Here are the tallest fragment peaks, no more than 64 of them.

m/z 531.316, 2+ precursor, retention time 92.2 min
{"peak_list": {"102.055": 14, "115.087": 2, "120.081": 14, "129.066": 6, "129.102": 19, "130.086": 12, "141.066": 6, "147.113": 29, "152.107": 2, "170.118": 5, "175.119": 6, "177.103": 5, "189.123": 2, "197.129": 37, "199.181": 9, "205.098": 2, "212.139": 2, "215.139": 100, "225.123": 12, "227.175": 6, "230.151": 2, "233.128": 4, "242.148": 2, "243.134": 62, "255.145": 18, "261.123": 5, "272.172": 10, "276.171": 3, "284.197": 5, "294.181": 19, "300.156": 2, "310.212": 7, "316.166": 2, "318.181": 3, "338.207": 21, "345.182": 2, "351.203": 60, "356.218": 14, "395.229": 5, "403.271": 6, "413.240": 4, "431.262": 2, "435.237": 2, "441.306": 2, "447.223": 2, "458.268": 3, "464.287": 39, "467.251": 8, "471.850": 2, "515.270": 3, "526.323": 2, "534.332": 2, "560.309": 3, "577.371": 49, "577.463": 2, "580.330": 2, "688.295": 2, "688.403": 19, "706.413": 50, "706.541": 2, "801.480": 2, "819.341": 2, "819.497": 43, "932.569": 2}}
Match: ELLELLGFK - confident
Modified residues: none; Molecular formula: C51H84N10O14; Theoretical neutral mass: 1060.6168 Da; Matched intensity: 80%; Backbone bonds with an ion: 7 of 8; Protein match: Glutathione S-transferase C-terminal domain-containing protein (GSTCD, Q8NEC7); Location: 125-133; Protein's organism: Homo sapiens; Neutral mass: 1060.617 Da
Ions assigned: a1 = 102.055 | imm(F) = 120.081 | y1-H2O = 129.102 | y1-NH3 = 130.086 | y1 = 147.113 | GF-CO internal = 177.103 | LL-CO internal = 199.181 | GF internal = 205.098 | a2 = 215.139 | b2-H2O = 225.123 | LL internal = 227.175 | b2 = 243.134 | y2-H2O = 276.171 | LLG internal = 284.197 | y2 = 294.181 | LGF internal = 318.181 | b3-H2O = 338.207 | y3 = 351.203 | b3 = 356.218 | ELLG internal = 413.240 | LLGF internal = 431.262 | y4 = 464.287 | b4-H2O = 467.251 | y5 = 577.371 | b5-H2O = 580.330 | y6-H2O = 688.403 | y6 = 706.413 | y7-H2O = 801.480 | y7 = 819.497

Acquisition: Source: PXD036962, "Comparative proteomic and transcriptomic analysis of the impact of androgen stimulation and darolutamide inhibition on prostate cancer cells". Origin (species): Homo sapiens. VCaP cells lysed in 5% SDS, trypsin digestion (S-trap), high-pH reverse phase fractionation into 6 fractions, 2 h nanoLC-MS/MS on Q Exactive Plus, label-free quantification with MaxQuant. Conditions of this sample: strain: VCaP; material: prostate cancer cell line. Protein cleavage by trypsin. Instrument: Q Exactive Plus (fragmentation by HCD).